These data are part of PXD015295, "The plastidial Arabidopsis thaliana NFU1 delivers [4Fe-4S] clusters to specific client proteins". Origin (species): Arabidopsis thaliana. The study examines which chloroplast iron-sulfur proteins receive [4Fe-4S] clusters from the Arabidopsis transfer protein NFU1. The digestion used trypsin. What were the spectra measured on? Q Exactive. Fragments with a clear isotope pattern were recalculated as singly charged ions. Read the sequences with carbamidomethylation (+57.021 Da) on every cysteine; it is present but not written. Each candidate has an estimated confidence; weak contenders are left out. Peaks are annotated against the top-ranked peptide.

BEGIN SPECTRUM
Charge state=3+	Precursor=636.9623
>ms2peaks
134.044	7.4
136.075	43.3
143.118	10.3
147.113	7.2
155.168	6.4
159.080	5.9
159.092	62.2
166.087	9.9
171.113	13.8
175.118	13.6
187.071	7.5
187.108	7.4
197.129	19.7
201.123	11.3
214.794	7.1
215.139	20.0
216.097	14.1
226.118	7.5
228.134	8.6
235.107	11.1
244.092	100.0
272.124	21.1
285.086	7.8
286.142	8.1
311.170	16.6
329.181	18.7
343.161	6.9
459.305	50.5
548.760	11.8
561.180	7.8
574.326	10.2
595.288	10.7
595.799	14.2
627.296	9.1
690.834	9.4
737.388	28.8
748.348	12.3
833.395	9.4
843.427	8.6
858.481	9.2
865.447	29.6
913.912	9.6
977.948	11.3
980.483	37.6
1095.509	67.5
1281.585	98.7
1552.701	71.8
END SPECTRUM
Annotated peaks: Imm-Y at 136.075; IG-CO internal at 143.118; y1+ at 147.113; Imm-W at 159.092; IG internal at 171.113; GE internal at 187.071; a3+ at 216.097; AY internal at 235.107; b3+ at 244.092; GDV internal at 272.124; IGD internal at 286.142; y4+ at 459.305; y5+ at 574.326; y12++ at 690.834; y6+ at 737.388; y13++ at 748.348; y15++ at 833.395; y8+ at 865.447; y9+ at 980.483; y10+ at 1095.509; y11+ at 1281.585; y14+ at 1552.701
Best candidate: GGEIGDVWDDGAYDGVRK (confidence 0.99)
Modifications: none | Chemical formula: C82H121N23O30 | Calculated mass: 1907.8650 Da | Precursor error: +0.1 ppm | Share of listed intensity explained: 73% | Backbone bonds with an ion: 12 of 17 | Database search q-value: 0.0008 | Neutral mass: 1907.865 Da